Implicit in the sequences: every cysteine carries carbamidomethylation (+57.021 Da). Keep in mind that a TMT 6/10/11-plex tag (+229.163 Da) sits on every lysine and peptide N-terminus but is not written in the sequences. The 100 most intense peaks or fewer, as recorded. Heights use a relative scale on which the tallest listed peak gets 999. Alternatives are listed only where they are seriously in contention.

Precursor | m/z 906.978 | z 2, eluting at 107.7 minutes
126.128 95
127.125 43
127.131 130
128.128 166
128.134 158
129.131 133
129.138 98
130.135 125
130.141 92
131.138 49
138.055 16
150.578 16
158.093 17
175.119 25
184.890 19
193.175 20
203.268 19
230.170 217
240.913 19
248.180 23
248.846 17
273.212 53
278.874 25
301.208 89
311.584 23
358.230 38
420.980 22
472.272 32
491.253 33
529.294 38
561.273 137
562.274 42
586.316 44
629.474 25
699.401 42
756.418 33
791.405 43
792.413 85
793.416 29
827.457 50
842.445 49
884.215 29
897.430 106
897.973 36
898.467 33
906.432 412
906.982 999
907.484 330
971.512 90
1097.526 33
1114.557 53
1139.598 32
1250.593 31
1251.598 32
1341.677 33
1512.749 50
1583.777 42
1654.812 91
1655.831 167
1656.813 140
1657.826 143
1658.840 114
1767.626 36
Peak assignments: 175.119 -> y(1) +R, 561.273 -> y(6), 842.445 -> y(9) +PAL, 1114.557 -> y(13), 1341.677 -> y(16) +GGL, 1512.749 -> y(19) +GGG, 301.208 -> b(1) +A, 358.230 -> b(2) +G, 472.272 -> b(4) +GG, 529.294 -> b(5) +G, 586.316 -> b(6) +G, 699.401 -> b(7) +L, 756.418 -> b(8) +G, 827.457 -> b(9) +A, 971.512 -> b(11) +GS, 1139.598 -> b(13) +PA, 158.093 -> y(1)-NH3, 1097.526 -> y(13)-NH3, 273.212 -> a(1), 897.973 -> p-H2O^2, 906.982 -> p^2, 230.170 -> cleaved tag, 126.128 -> tag reporter, 127.125 -> tag reporter, 127.131 -> tag reporter, 128.128 -> tag reporter, 128.134 -> tag reporter, 129.131 -> tag reporter, 129.138 -> tag reporter, 130.135 -> tag reporter, 130.141 -> tag reporter, 131.138 -> tag reporter, 562.274 -> y(6)+i, 898.467 -> p-H2O^2+i, 907.484 -> p^2+i
Call: AGGGGGLGAGSPALSGGQGR 99%
Chemical formula: C71[13C]4H126N25[15N]O26
Share of listed intensity explained: 67%
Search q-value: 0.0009
Organism: Homo sapiens
Residues the ladder does not order: G10-S11, P12-A13, S15-G19

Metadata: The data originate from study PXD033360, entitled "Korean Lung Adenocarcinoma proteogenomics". Species: Homo sapiens. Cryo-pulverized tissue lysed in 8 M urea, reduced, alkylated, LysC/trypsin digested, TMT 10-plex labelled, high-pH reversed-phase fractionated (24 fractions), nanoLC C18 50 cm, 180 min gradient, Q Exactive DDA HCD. The proteins underwent trypsin digestion. Instrument = Q Exactive; fragmentation = HCD.